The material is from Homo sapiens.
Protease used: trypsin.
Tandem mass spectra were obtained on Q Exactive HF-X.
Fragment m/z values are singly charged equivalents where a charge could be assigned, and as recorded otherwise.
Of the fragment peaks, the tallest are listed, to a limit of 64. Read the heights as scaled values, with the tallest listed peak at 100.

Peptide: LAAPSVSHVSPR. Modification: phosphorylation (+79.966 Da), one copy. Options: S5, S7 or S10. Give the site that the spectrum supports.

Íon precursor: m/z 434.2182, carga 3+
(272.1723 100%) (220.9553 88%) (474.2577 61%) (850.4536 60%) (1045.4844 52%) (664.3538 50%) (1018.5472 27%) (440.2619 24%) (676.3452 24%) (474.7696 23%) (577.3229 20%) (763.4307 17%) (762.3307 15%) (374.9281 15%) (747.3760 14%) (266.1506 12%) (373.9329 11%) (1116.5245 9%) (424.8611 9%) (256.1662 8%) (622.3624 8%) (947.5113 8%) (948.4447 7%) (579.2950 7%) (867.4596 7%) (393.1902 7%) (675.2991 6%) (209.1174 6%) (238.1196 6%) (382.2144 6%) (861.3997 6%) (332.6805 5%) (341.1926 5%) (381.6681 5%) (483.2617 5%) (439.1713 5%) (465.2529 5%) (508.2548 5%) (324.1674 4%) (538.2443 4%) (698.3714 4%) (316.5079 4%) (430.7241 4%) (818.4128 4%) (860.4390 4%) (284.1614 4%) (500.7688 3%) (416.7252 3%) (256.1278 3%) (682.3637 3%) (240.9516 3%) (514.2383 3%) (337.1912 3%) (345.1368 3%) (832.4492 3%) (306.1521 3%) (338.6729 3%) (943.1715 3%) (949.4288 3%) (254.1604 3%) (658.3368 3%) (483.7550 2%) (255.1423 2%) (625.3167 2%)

The modified residue is S10: LAAPSVSHVS(ph)PR. S10, not S7, is consistent with y3 at 439.1713, y4 at 538.2443 and y5 at 675.2991. The fragment evidence, y5 at 675.2991, y6 at 762.3307 and y7 at 861.3997, agrees with S10 but not with S5.

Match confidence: secure, 99%
Fragment assignments:
  238.1196 internal APS-H2O
  254.1604 y2-H2O
  255.1423 y2-NH3
  256.1278 internal APS
  256.1662 b3
  266.1506 internal PSV-H2O
  272.1723 y2
  284.1614 internal PSV
  324.1674 internal VSH
  332.6805 y6-H3PO4 2+
  341.1926 y3-H3PO4
  381.6681 y6 2+
  439.1713 y3
  440.2619 y4-H3PO4
  474.2577 y9-H3PO4 2+
  508.2548 internal PSVSH
  514.2383 y9-H2O 2+
  538.2443 y4
  577.3229 y5-H3PO4
  664.3538 y6-H3PO4
  675.2991 y5
  762.3307 y6
  850.4536 y8-H3PO4
  861.3997 y7
  947.5113 y9-H3PO4
  1018.5472 y10-H3PO4
  1045.4844 y9
  1116.5245 y10